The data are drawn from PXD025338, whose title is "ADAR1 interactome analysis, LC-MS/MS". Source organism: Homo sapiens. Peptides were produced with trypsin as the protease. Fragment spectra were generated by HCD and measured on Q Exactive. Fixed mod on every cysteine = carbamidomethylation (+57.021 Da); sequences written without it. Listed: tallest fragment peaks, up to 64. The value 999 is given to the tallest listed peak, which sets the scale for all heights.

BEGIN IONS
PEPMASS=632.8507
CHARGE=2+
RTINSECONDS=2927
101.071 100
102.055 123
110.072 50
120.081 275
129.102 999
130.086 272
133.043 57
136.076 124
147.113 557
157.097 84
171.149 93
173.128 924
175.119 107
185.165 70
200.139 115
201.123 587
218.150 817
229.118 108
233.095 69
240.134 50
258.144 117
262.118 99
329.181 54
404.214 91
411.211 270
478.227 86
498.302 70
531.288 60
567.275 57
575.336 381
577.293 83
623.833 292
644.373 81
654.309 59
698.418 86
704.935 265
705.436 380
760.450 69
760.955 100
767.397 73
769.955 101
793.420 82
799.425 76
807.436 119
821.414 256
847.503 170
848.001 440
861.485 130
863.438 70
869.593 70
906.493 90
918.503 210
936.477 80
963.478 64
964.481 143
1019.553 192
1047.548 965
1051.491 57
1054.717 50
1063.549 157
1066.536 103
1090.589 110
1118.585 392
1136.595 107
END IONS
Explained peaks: 147.113 -> y1 | 218.150 -> y2 | 404.214 -> y4 | 567.275 -> y5 | 654.309 -> y6 | 767.397 -> y7 | 575.336 -> y10++ | 229.118 -> b2 | 498.302 -> b4 | 698.418 -> b6 | 861.485 -> b7 | 918.503 -> b8 | 1047.548 -> b9 | 1118.585 -> b10 | 129.102 -> y1-H2O | 130.086 -> y1-NH3 | 200.139 -> y2-H2O | 329.181 -> y3-H2O | 1019.553 -> y9-NH3 | 201.123 -> a2 | 1090.589 -> a10 | 102.055 -> Imm-E | 136.076 -> Imm-Y
First choice: DLLRLSYGEAK
P(correct): 0.99
Formula: C56H93N15O18
Taxon: Homo sapiens
Neutral mass: 1263.687 Da
Order taken from the database: L3-R4